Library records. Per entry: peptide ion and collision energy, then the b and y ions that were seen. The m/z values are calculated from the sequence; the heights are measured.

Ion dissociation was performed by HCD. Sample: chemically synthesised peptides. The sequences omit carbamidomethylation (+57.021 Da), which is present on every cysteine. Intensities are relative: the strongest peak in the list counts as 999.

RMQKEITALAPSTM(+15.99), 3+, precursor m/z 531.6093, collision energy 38
166.053 999 y1
267.101 240 y2
288.149 30 b2
337.176 110 b5 2+
354.133 20 y3
393.718 60 b6 2+
416.207 120 b3
444.242 20 b7 2+
451.186 80 y4
479.761 120 b8 2+
522.223 20 y5
536.303 60 b9 2+
544.302 90 b4
571.821 40 b10 2+
673.345 150 b5
786.429 60 b6
958.514 50 b8
1071.598 60 b9
1142.635 130 b10

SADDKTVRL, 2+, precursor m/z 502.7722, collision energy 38
132.102 20 y1
159.076 599 b2
274.103 160 b3
288.203 120 y2
308.711 110 y5 2+
366.224 200 y6 2+
387.271 220 y3
389.130 40 b4
423.738 230 y7 2+
437.225 80 b8 2+
459.256 160 y8 2+
488.319 999 y4
616.414 649 y5
717.341 10 b7
731.441 480 y6
846.468 689 y7
917.505 60 y8

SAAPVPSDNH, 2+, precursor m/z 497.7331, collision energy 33
156.077 100 y1
159.076 340 b2
230.114 90 b3
270.120 70 y2
285.119 110 y5 2+
327.166 30 b4
383.180 50 y7 2+
385.147 30 y3
418.698 20 y8 2+
472.179 50 y4
569.231 999 y5
668.300 70 y6
765.353 160 y7
836.390 20 y8